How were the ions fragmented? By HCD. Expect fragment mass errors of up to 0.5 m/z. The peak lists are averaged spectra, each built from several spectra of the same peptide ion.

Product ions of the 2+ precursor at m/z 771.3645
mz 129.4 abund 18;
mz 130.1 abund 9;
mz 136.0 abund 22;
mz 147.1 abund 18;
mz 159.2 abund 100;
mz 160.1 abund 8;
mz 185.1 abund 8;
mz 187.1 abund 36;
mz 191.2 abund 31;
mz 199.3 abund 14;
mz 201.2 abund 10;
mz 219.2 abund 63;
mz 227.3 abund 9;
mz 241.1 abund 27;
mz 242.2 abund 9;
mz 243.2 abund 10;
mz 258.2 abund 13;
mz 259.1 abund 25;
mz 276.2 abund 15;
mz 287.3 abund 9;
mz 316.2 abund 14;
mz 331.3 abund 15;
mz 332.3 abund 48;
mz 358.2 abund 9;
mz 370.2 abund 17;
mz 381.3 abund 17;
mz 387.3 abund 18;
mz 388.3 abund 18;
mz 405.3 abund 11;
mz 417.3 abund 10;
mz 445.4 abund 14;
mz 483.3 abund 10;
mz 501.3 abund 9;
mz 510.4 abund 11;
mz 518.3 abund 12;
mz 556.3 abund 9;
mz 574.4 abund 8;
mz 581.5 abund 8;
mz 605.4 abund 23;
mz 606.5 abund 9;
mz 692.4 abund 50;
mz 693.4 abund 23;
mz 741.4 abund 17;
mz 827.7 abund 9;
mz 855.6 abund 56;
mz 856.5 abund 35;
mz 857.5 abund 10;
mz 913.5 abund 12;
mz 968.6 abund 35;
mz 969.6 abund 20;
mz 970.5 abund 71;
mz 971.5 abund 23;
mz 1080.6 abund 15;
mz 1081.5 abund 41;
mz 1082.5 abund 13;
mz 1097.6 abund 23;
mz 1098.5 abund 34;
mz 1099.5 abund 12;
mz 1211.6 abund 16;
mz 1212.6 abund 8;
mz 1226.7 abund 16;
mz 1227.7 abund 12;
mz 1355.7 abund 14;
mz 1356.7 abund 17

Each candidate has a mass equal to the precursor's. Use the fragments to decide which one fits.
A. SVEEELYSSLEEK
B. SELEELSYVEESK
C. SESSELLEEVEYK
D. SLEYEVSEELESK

Option A. In terms of matched b and y ions, the counts are 15 for A, 3 for B, 1 for C and 5 for D.

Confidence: almost certain
Identified fragments:
y1 147.1
y2 276.2
y3 405.3
y4 518.3
y5 605.4
y6 692.4
y7 855.6
y8 968.6
y9 1097.6
y10 1226.7
y11 1355.7
b2 187.1
b3 316.2
b4 445.4
b5 574.4
y1-NH3 130.1
y2-H2O 258.2
y2-NH3 259.1
y3-H2O 387.3
y3-NH3 388.3
y4-NH3 501.3
y9-NH3 1080.6
b5-H2O 556.3
a2 159.2
a4 417.3
Imm-Y 136.0
y5 M+1 606.5
y6 M+1 693.4
y7 M+1 856.5
y8 M+1 969.6
y10 M+1 1227.7